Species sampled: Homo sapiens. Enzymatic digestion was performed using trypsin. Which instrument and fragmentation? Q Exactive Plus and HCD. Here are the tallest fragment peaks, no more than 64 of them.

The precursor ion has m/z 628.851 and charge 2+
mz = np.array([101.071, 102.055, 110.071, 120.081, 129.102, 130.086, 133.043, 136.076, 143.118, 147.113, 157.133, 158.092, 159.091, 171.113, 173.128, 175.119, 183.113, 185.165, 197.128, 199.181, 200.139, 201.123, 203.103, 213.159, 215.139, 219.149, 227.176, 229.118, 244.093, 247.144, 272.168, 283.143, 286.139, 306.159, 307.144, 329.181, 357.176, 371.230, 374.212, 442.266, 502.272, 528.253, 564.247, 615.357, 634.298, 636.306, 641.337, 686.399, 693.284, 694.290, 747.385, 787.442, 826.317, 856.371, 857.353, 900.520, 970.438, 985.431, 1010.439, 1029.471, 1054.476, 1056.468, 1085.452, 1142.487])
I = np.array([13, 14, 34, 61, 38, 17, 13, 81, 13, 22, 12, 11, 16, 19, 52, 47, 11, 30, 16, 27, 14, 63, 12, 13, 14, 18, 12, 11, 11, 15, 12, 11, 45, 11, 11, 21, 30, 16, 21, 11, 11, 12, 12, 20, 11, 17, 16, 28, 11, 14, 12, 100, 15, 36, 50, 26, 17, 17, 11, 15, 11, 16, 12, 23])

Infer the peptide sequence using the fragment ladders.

Precursor neutral mass is 1255.687 Da (m/z 628.851, charge state 2+).

Stepping through the y ions from the C-terminus, beginning from water plus a proton (19.018):
y1 175.119: +156.101 = R
y3 374.212: +199.093 = possibly A + Q
y4 502.272: +128.060 = Q
y5 615.357: +113.085 = L/I
y6 686.399: +71.042 = A
y7 787.442: +101.043 = T
y8 900.520: +113.078 = L/I
Last y ion to MH+: 356.17 = an unread stretch

b series (read from the N-terminus; start 1.007, a proton):
b2 171.113: +170.106 = possibly A + V, or G + L/I
b3 286.139: +115.026 = D
b4 357.176: +71.037 = A

So far the sequence reads {170.106}DALTALQ{199.093}R, with masses in place of the unread parts. I and L are not distinguished.

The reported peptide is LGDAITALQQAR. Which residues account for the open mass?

The gap of 170.106 is LG, calculated 170.106.
The gap of 199.093 is QA, calculated 199.096.
Calculated mass 1255.688 Da; observed 1255.687 Da.

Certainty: firm, 99%
Matched peaks: 175.119 [y_1], 374.212 [y_3], 502.272 [y_4], 615.357 [y_5], 686.399 [y_6], 787.442 [y_7], 900.520 [y_8], 171.113 [b_2], 286.139 [b_3], 357.176 [b_4], 158.092 [y_1-NH3], 143.118 [a_2], 329.181 [a_4], 244.093 [internal-GDA], 101.071 [Q immonium]